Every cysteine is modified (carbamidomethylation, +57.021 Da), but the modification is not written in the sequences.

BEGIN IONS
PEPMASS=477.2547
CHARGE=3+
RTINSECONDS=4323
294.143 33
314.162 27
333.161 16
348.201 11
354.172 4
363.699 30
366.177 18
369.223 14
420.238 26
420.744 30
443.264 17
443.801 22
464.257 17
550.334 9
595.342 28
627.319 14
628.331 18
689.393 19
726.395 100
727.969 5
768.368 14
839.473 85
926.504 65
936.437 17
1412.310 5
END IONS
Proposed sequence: DQLFSIVSHDLR
Estimated confidence: 90%
PTMs: none; Molecular formula: C63H100N18O20; Precursor error: +4.3 ppm; Bonds covered: 5 of 11; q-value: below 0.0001; Stretches of unproven order: D1-F4, S8-L11
Interpreted peaks: y(5)(2+) = 314.162; y(6)(2+) = 363.699; int HDL = 366.177; y(7)(2+) = 420.238; y(5) = 627.319; b(11)(2+) = 628.331; y(6) = 726.395; y(7) = 839.473; y(8) = 926.504

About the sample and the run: The sample derives from Flavobacterium johnsoniae. Enzyme used for proteolysis: trypsin. The peptides were measured on timsTOF Pro.